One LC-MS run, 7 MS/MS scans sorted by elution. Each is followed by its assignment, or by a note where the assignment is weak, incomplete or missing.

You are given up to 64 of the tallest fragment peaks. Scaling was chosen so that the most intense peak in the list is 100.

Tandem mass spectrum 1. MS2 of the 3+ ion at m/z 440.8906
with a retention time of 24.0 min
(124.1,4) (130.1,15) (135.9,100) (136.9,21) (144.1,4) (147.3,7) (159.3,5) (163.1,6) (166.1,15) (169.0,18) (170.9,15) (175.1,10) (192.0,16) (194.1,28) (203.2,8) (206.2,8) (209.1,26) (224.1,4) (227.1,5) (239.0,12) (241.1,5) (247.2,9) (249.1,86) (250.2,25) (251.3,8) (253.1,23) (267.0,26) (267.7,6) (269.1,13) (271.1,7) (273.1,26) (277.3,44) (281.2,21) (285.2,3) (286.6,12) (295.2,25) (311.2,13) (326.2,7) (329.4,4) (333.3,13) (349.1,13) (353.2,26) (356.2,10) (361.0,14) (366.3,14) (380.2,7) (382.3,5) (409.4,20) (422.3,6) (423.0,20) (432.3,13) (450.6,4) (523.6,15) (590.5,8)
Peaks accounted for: none made
First choice: unidentified

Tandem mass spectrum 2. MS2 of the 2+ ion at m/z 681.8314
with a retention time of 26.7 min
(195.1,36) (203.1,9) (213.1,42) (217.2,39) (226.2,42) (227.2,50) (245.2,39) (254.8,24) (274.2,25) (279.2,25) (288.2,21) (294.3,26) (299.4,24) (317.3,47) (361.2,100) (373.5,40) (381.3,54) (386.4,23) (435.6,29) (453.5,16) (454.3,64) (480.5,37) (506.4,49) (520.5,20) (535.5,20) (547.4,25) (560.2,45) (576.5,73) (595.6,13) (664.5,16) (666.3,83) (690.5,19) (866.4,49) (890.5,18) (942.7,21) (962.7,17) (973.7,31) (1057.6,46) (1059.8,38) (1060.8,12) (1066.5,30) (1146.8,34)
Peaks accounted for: y2 274.2 | y3 361.2 | y5 576.5 | y10 1059.8 | y11 1146.8 | b2 217.2 | y10 M+1 1060.8
First choice: SESSPADLSQSVR
Assignment confidence: long shot
Competing matches: none close

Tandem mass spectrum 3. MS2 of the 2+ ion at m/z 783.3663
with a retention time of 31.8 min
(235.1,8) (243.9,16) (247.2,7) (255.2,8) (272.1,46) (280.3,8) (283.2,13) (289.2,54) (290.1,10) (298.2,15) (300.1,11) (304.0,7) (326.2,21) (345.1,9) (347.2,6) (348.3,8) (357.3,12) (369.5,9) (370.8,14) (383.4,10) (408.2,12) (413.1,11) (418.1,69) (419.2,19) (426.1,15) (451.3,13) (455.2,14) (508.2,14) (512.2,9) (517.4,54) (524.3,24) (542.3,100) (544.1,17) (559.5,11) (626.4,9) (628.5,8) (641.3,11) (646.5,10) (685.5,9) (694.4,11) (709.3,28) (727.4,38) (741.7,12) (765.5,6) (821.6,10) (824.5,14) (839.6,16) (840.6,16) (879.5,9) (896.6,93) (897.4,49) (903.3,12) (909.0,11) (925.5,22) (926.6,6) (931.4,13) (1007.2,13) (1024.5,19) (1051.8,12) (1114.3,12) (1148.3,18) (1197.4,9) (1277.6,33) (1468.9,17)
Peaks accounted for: y2 289.2 | y3 418.1 | y4 517.4 | y7 839.6 | y8 896.6 | y9 1024.5 | b3 326.2 | b5 542.3 | b7 727.4 | b8 824.5 | b12 1277.6 | y5-NH3 628.5 | y8-NH3 879.5 | b5-H2O 524.3 | b7-H2O 709.3 | a3 298.2 | y3 M+1 419.2 | y8 M+1 897.4
First choice: (pyro)-QDVDTQGPPQVENR
Assignment confidence: near certain
Competing matches: none close

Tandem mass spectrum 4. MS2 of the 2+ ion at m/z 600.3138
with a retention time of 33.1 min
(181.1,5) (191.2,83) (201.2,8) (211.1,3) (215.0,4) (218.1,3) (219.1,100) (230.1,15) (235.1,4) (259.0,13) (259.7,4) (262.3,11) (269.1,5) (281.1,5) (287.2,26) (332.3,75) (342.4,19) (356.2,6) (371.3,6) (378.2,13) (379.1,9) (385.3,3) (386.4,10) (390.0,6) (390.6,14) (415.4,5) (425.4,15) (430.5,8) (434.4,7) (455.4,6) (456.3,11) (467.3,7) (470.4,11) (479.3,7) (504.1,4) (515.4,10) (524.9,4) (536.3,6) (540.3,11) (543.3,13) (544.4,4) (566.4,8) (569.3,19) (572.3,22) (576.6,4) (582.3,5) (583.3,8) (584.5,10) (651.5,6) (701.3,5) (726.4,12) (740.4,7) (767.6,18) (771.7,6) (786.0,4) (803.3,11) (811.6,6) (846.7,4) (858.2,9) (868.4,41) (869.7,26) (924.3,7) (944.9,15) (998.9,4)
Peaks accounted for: y2 262.3 | y8++ 386.4 | y9 868.4 | b2 219.1 | b3 332.3 | b5 543.3 | b2-H2O 201.2 | a2 191.2 | a6 572.3 | y6-NH3 or b6-NH3 583.3 | b5 M+1 544.4
First choice: AFLPNGPSPGSR
Assignment confidence: very likely
Competing matches: none close

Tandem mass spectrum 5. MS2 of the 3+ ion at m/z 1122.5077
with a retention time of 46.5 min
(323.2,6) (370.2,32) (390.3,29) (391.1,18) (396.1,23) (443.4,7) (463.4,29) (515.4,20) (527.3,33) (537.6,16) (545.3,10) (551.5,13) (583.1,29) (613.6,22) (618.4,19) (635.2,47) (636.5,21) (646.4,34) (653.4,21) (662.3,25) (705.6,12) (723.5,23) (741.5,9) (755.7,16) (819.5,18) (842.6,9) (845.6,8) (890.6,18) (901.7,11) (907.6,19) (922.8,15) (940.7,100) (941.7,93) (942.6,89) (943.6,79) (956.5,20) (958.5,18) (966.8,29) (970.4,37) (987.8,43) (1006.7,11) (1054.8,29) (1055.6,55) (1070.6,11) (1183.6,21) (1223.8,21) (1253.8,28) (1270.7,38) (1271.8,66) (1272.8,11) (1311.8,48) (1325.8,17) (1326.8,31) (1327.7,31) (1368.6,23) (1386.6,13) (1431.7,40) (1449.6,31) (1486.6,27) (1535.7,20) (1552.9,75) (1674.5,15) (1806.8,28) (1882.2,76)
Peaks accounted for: y10 1054.8 | y11 1183.6 | y12 1270.7 | b6 653.4 | b9 940.7 | b10 1055.6 | b12 1271.8 | b13 1386.6 | b13-H2O 1368.6 | b12-H2O or y12-NH3 1253.8 | b12 M+1 1272.8
First choice: TTSTM(ox)DVSTDSEDVPQLSGQSEIPSAEDLPGR
Assignment confidence: very likely
Competing matches: none close

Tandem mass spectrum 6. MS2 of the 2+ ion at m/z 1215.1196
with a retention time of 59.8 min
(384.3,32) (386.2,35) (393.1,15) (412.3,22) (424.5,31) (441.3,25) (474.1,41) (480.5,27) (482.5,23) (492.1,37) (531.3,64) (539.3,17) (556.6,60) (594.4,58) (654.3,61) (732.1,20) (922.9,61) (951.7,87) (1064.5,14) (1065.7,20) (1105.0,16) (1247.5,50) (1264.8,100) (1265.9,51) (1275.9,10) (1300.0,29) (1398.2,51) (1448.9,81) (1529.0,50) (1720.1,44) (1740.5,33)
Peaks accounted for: y3 393.1 | y5 594.4 | y8 951.7 | y9 1064.5 | y11 1264.8 | y13 1448.9 | y16 1720.1 | y11 M+1 1265.9
First choice: LHPM(ox)SQLSAAITVLNNESNFAR
Assignment confidence: very likely
Competing matches: none close

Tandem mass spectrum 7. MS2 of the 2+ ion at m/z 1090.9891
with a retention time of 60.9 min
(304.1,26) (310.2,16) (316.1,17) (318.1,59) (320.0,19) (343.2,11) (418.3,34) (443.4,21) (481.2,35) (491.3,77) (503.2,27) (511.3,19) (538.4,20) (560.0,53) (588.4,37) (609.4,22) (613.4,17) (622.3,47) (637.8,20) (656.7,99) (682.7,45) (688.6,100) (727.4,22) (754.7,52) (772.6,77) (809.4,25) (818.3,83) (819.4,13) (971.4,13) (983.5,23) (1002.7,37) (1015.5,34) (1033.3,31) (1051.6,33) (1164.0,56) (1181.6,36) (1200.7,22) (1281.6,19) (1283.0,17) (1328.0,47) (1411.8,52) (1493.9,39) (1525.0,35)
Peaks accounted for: none made
First choice: unassigned

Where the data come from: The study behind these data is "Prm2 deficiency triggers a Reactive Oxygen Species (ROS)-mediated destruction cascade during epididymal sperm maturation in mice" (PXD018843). The material is from Mus musculus. Sperm lysed in RIPA with DTT; SDS-PAGE, lanes cut into 12 fractions, in-gel tryptic digestion; nanoAcquity LC on HSS-T3 C18 column coupled to LTQ Orbitrap Elite; label-free quantification. Proteins were digested with trypsin. How were the spectra acquired? On LTQ Orbitrap Elite, using CID. The fragment scans are low resolution (about ±0.5 m/z).